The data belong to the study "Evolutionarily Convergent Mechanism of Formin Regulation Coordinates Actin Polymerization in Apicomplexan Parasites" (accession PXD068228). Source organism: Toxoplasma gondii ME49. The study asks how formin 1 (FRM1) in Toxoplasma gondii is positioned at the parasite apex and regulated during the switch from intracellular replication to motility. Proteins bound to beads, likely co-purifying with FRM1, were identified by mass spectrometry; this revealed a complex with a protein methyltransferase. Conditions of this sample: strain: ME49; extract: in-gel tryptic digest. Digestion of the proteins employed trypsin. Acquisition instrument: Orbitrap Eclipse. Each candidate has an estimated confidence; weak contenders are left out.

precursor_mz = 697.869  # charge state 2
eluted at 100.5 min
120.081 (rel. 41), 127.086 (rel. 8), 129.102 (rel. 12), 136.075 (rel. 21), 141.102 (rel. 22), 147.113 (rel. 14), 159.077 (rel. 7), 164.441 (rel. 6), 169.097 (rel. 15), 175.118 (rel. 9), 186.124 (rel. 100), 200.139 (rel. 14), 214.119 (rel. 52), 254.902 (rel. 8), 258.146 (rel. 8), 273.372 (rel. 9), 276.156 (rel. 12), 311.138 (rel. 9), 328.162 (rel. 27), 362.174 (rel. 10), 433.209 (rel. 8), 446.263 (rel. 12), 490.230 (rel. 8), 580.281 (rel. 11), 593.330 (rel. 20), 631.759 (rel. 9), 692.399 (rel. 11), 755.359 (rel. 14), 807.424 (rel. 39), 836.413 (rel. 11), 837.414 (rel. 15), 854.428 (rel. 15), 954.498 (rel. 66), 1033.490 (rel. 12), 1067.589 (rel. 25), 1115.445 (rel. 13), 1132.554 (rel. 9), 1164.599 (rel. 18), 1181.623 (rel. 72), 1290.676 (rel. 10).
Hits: {"NVNLFDVFAVEK": 0.99}
Chemical formula: C65H99N15O19; Calculated mass: 1393.7242 Da; Intensity explained: 70%; Cleavages seen: 9 of 11; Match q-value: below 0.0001; From protein: Protein FAM98A (TGME49_293230, A0A125YK91); Protein positions: 276-287; Species: Toxoplasma gondii; Stretches of unproven order: N1-V2, A9-V10
Fragment assignments: F immonium 120.081, y1-H2O 129.102, y1 147.113, a2 186.124, b2 214.119, y2-H2O 258.146, y2 276.156, b3-NH3 311.138, b3 328.162, internal-FDV 362.174, internal-DVFA 433.209, y4 446.263, internal-NLFD 490.230, y5 593.330, y6 692.399, y7 807.424, y8 954.498, y9 1067.589, y10-NH3 1164.599, y10 1181.623